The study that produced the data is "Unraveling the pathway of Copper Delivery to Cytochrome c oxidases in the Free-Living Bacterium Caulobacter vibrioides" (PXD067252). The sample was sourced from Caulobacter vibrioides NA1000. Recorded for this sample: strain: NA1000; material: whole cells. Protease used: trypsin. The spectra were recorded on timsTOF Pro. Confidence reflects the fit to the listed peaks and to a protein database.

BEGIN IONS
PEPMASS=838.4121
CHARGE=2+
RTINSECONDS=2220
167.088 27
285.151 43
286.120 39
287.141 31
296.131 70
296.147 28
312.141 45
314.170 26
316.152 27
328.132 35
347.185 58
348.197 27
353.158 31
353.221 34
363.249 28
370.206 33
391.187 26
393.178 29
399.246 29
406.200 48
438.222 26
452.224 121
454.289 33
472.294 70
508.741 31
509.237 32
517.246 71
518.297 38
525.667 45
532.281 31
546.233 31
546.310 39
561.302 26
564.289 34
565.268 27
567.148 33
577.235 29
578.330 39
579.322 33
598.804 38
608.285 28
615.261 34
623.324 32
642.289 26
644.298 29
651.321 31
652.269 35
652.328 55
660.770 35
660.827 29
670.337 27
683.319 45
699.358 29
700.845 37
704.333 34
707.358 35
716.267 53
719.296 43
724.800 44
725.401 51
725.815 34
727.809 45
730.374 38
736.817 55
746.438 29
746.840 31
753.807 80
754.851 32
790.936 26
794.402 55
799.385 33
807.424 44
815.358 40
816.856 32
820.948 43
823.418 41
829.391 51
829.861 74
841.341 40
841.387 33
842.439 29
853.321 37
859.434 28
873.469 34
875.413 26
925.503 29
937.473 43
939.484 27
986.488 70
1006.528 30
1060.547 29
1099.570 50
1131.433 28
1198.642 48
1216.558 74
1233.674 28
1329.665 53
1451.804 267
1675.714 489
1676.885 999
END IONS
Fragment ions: -
What it could be: no peptide assigned
Measured neutral mass: 1674.810 Da